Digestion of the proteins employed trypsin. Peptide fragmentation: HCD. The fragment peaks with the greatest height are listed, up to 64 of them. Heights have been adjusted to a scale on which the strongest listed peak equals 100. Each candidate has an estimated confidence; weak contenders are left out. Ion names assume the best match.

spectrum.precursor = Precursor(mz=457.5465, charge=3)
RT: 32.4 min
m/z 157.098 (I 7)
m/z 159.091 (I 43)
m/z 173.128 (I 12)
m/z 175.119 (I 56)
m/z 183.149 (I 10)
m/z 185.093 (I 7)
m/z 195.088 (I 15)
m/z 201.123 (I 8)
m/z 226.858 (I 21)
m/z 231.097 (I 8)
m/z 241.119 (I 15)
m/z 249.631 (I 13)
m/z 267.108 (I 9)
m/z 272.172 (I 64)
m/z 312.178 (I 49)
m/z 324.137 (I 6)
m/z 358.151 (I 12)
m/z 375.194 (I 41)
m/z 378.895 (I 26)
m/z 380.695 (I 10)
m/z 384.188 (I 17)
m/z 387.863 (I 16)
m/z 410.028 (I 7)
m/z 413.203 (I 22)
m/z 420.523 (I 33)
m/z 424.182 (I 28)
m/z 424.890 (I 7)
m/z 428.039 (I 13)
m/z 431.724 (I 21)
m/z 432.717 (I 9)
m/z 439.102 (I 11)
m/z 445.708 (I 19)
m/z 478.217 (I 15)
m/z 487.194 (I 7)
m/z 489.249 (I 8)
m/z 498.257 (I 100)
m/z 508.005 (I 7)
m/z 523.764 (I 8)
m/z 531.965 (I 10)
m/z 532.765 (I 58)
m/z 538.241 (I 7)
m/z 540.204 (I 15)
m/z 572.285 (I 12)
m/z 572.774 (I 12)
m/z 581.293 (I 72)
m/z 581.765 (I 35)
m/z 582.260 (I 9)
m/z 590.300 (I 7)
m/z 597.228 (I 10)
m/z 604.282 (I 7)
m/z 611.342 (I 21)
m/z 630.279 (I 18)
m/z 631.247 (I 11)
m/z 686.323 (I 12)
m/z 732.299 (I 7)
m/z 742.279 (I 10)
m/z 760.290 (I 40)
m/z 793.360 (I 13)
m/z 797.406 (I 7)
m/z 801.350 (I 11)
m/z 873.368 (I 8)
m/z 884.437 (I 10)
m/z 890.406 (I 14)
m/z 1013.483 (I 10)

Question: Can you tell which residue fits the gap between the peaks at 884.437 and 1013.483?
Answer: gap=129.046; residue=glutamate (E); residue mass=129.043

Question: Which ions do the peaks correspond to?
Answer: 175.119 y1 +R, 312.178 y2 +H, 498.257 y3 +W, 249.631 y3 2+, 611.342 y4 +I, 797.406 y6 +GE, 884.437 y7 +S, 1013.483 y8 +E, 604.282 y10 2+ +GH, 358.151 b3 +YGH, 487.194 b4 +E, 631.247 b6 +SG, 760.290 b7 +E, 873.368 b8 +I, 241.119 y3-NH3 2+, 742.279 b7-H2O, 732.299 a7, 159.091 immonium W

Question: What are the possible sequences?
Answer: YGHESGEIWHR
Posterior probability: 99%

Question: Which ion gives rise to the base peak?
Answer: The m/z 498.257 peak is y3, meaning the last 3 residues (WHR), charge 1+.

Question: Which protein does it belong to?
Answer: Fatty acid metabolism regulator protein (fadR, P0A8V8), residues 215 to 225.

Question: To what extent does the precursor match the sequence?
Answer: theoretical_mz=457.5461; error=+1.0 ppm.